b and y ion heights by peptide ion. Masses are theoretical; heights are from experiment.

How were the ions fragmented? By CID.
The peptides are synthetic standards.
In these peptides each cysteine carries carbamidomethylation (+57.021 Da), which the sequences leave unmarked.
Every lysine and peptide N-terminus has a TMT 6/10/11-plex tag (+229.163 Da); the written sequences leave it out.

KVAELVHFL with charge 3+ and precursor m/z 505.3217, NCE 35
    279.170 [13] = y2
    379.270 [2] = b3²⁺
    416.229 [6] = y3
    443.792 [20] = b4²⁺
    500.334 [3] = b5²⁺
    549.868 [100] = b6²⁺
    618.397 [84] = b7²⁺
    1098.729 [4] = b6

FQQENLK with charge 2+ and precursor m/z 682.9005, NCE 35
    366.726 [3] = y4²⁺
    376.276 [92] = y1
    377.239 [73] = b1
    430.756 [3] = y5²⁺
    489.360 [45] = y2
    505.297 [50] = b2
    603.403 [100] = y3
    633.356 [71] = b3
    732.445 [45] = y4
    762.398 [71] = b4
    860.504 [55] = y5
    876.441 [44] = b5
    988.562 [66] = y6
    989.525 [82] = b6

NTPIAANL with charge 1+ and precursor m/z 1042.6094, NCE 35
    344.213 [11] = b1
    445.261 [40] = b2
    542.314 [2] = b3
    598.356 [14] = y6
    655.398 [64] = b4
    699.404 [7] = y7
    726.435 [92] = b5
    797.472 [100] = b6
    911.515 [99] = b7

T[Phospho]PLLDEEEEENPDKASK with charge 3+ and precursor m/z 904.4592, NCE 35
    376.276 [4] = y1
    411.184 [11] = b1
    446.305 [14] = y4²⁺
    463.308 [2] = y2
    503.818 [1] = y5²⁺
    534.345 [2] = y3
    552.345 [6] = y6²⁺
    609.366 [6] = y7²⁺
    621.321 [1] = b3
    673.888 [4] = y8²⁺
    734.405 [4] = b4
    738.409 [4] = y9²⁺
    802.930 [5] = y10²⁺
    849.432 [5] = b5
    867.452 [2] = y11²⁺
    891.603 [4] = y4
    931.973 [13] = y12²⁺
    978.475 [2] = b6
    989.486 [8] = y13²⁺
    1046.028 [6] = y14²⁺
    1089.516 [2] = b14²⁺
    1102.570 [2] = y15²⁺
    1103.682 [5] = y6
    1107.517 [2] = b7
    1125.035 [2] = b15²⁺
    1151.097 [100] = y16²⁺
    1217.725 [2] = y7
    1236.560 [1] = b8
    1475.811 [1] = y9
    1494.645 [1] = b10
    1608.688 [1] = b11

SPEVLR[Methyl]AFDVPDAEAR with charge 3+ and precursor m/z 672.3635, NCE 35
    246.156 [23] = y2
    317.202 [5] = b1
    375.199 [1] = y3
    446.236 [33] = y4
    463.287 [5] = b6²⁺
    498.806 [2] = b7²⁺
    543.298 [10] = b3
    545.762 [1] = y10²⁺
    561.263 [2] = y5
    572.340 [2] = b8²⁺
    629.853 [81] = b9²⁺
    630.820 [72] = y11²⁺
    642.366 [11] = b4
    658.315 [30] = y6
    679.388 [9] = b10²⁺
    727.914 [3] = b11²⁺
    736.896 [21] = y13²⁺
    755.450 [7] = b5
    757.384 [50] = y7
    785.427 [100] = b12²⁺
    801.418 [5] = y14²⁺
    820.946 [13] = b13²⁺
    849.944 [13] = y15²⁺
    872.411 [6] = y8
    885.467 [80] = b14²⁺
    920.986 [9] = b15²⁺
    1019.479 [3] = y9
    1090.516 [3] = y10
    1258.699 [1] = b9
    1357.768 [1] = b10

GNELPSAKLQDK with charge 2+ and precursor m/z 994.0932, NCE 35
    376.276 [46] = y1
    401.235 [9] = b2
    491.303 [5] = y2
    530.277 [53] = b3
    619.361 [7] = y3
    624.390 [2] = y7²⁺
    628.374 [4] = b8²⁺
    643.361 [45] = b4
    672.916 [19] = y8²⁺
    684.916 [5] = b9²⁺
    729.458 [13] = y9²⁺
    732.445 [13] = y4
    740.414 [4] = b5
    748.945 [6] = b10²⁺
    793.980 [3] = y10²⁺
    806.459 [100] = b11²⁺
    827.446 [5] = b6
    851.001 [3] = y11²⁺
    898.483 [8] = b7
    1089.703 [11] = y5
    1160.740 [5] = y6
    1247.772 [7] = y7
    1255.741 [15] = b8
    1344.825 [90] = y8
    1368.825 [12] = b9
    1457.909 [27] = y9
    1496.884 [11] = b10
    1586.952 [4] = y10
    1611.911 [82] = b11
    1700.995 [2] = y11

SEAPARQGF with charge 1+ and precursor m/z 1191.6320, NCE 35
    446.245 [11] = b2
    507.267 [4] = y4
    517.282 [15] = b3
    614.335 [2] = b4
    675.357 [15] = y6
    685.372 [4] = b5
    746.394 [100] = y7
    841.473 [19] = b6
    875.437 [3] = y8
    969.531 [6] = b7
    1026.553 [12] = b8

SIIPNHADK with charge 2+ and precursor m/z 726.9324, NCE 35
    317.202 [14] = b1
    376.276 [46] = y1
    430.286 [48] = b2
    446.266 [1] = b6²⁺
    455.751 [3] = y6²⁺
    491.303 [10] = y2
    512.293 [2] = y7²⁺
    539.298 [1] = b8²⁺
    543.370 [76] = b3
    562.340 [11] = y3
    568.835 [1] = y8²⁺
    640.423 [3] = b4
    699.399 [11] = y4
    754.466 [5] = b5
    813.442 [4] = y5
    891.525 [7] = b6
    910.494 [100] = y6
    962.562 [5] = b7
    1023.578 [12] = y7
    1077.589 [32] = b8
    1136.662 [4] = y8

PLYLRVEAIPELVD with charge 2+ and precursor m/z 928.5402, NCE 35
    346.197 [1] = y3
    440.307 [5] = b2
    475.240 [1] = y4
    550.837 [10] = b7²⁺
    570.817 [1] = y10²⁺
    572.293 [23] = y5
    586.355 [6] = b8²⁺
    603.370 [4] = b3
    627.359 [4] = y11²⁺
    642.898 [28] = b9²⁺
    685.377 [3] = y6
    691.424 [8] = b10²⁺
    716.454 [3] = b4
    756.414 [77] = y7
    765.432 [2] = y13²⁺
    812.487 [100] = b12²⁺
    862.021 [92] = b13²⁺
    872.556 [13] = b5
    885.456 [7] = y8
    971.624 [2] = b6
    1100.667 [6] = b7
    1140.626 [2] = y10
    1171.704 [8] = b8
    1253.710 [2] = y11
    1284.788 [62] = b9
    1381.840 [1] = b10
    1416.773 [2] = y12
    1510.883 [4] = b11
    1529.857 [1] = y13
    1623.967 [2] = b12

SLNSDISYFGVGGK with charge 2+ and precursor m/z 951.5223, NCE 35
    317.202 [8] = b1
    376.276 [17] = y1
    430.286 [8] = b2
    433.297 [10] = y2
    490.319 [43] = y3
    544.329 [13] = b3
    589.387 [9] = y4
    631.361 [7] = b4
    646.409 [37] = y5
    746.388 [100] = b5
    793.477 [30] = y6
    859.472 [27] = b6
    956.540 [8] = y7
    1043.572 [27] = y8
    1109.568 [12] = b8
    1156.656 [34] = y9
    1256.636 [12] = b9
    1271.683 [4] = y10
    1313.657 [6] = b10
    1358.715 [5] = y11
    1412.726 [9] = b11
    1469.747 [2] = b12
    1472.758 [6] = y12
    1526.769 [1] = b13
    1585.842 [1] = y13

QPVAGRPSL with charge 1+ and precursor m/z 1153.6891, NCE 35
    358.229 [26] = b1
    455.282 [6] = b2
    472.288 [2] = y4
    529.309 [3] = y5
    554.350 [29] = b3
    600.346 [5] = y6
    625.387 [34] = b4
    682.409 [13] = b5
    699.415 [15] = y7
    796.468 [100] = y8
    838.510 [89] = b6
    935.562 [4] = b7
    1022.594 [18] = b8

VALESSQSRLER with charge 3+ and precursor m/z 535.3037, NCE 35
    175.119 [21] = y1
    287.177 [2] = y4²⁺
    304.162 [4] = y2
    329.239 [12] = b1
    330.693 [4] = y5²⁺
    394.722 [3] = y6²⁺
    400.276 [21] = b2
    417.246 [10] = y3
    438.238 [4] = y7²⁺
    481.754 [100] = y8²⁺
    513.360 [34] = b3
    546.276 [3] = y9²⁺
    573.347 [1] = y4
    594.333 [12] = b9²⁺
    602.818 [5] = y10²⁺
    638.336 [33] = y11²⁺
    642.402 [77] = b4
    650.875 [13] = b10²⁺
    660.379 [3] = y5
    715.396 [70] = b11²⁺
    729.434 [12] = b5
    788.437 [5] = y6
    816.466 [5] = b6
    944.525 [2] = b7
    1031.557 [1] = b8
    1275.665 [2] = y11

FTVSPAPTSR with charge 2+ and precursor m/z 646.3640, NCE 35
    262.151 [2] = y2
    363.199 [1] = y3
    377.239 [41] = b1
    407.725 [3] = y8²⁺
    458.248 [24] = y9²⁺
    460.251 [21] = y4
    478.286 [39] = b2
    531.289 [6] = y5
    577.355 [47] = b3
    628.341 [64] = y6
    664.387 [53] = b4
    715.373 [74] = y7
    761.440 [3] = b5
    814.442 [41] = y8
    832.477 [100] = b6
    915.489 [93] = y9
    929.529 [2] = b7
    1030.577 [9] = b8
    1117.609 [16] = b9